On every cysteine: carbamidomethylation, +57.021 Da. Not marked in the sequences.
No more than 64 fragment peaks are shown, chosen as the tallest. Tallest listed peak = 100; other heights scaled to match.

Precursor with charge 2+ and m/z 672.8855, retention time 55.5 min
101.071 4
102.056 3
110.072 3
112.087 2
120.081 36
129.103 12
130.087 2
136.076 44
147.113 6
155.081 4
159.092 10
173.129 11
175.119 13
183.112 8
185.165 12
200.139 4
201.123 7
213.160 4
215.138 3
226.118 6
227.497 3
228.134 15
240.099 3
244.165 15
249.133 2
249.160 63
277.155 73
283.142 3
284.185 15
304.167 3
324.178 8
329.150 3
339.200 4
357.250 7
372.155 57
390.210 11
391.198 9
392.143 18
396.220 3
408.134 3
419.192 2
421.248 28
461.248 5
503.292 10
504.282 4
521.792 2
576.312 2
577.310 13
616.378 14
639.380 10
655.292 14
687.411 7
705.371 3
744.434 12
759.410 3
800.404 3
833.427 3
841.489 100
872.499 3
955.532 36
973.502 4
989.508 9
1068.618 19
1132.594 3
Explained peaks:
175.119	y1 +R
390.210	y4 +GSA
503.292	y5 +L
616.378	y6 +L
687.411	y7 +A
744.434	y8 +G
841.489	y9 +P
421.248	y9 2+
955.532	y10 +N
1068.618	y11 +L
277.155	b2 +LY
504.282	b4 +LN
249.160	a2
155.081	int PG
200.139	int LN-CO
226.118	int PGA
228.134	int LN
391.198	int YLN
112.087	imm R-NH3
136.076	imm Y
Suggested sequence: LYLNPGALLGSAR
Confidence in the match: 99%
PTMs: none | Precursor error: +0.2 ppm | Explained intensity: 58% | Cleavages seen: 9 of 12 | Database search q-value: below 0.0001 | Source protein: DUF5723 domain-containing protein (MXAN_6774, Q1CXI2) | Species: Myxococcus xanthus
Probably mixed in: LHFTPGFIIGVQQPASFR, charge 3, m/z 672.37; its peaks: y5 577.310, y6 705.371, b7 800.404, y7 833.427

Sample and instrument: The sample analysed here came from Myxococcus xanthus DK 1622. The sample: strain: DK1622 derivative. Protease: trypsin. The experiment used Q Exactive as its mass spectrometer.